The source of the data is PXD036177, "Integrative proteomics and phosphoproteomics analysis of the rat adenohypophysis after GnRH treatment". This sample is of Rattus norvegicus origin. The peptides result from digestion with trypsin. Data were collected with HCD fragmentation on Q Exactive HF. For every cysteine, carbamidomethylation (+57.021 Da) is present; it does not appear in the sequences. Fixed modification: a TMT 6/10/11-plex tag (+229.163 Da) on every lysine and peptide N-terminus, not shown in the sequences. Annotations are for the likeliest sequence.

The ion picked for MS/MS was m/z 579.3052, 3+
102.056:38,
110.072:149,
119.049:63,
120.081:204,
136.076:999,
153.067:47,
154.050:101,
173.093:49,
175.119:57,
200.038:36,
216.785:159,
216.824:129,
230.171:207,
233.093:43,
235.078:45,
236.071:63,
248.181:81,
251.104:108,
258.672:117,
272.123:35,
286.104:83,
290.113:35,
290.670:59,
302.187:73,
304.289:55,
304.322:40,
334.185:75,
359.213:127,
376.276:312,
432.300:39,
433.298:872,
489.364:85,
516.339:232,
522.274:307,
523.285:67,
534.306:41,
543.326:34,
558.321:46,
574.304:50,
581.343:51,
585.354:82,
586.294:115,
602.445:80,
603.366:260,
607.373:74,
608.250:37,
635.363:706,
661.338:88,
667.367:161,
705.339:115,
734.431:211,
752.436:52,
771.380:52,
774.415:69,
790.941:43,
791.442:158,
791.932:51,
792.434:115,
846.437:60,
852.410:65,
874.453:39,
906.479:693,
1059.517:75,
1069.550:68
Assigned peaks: 376.276 [y1 +K], 433.298 [y2 +G], 290.670 [y3^2 +M[+15.9949]], 667.367 [y4 +S], 334.185 [y4^2], 359.213 [b1 +E], 522.274 [b2 +Y], 635.363 [b3 +L], 734.431 [b4 +V], 791.442 [b5 +G], 906.479 [b6 +D], 1069.550 [b7 +Y], 516.339 [y3-64], 258.672 [y3-64^2], 603.366 [y4-64], 302.187 [y4-64^2], 607.373 [a3], 233.093 [int(YS-18)], 251.104 [int(YS)], 272.123 [int(VGD)], 102.056 [imm. E], 136.076 [imm. Y], 230.171 [tag ion]
Peptide call: EYLVGDYSM[+15.9949]GK
Match confidence: firm, 99%
Close rivals: none
Mods: oxidation on M9 | Calculated mass: 1734.8904 Da | Precursor error: +1.9 ppm | Explained intensity: 67% | Order taken from the database: none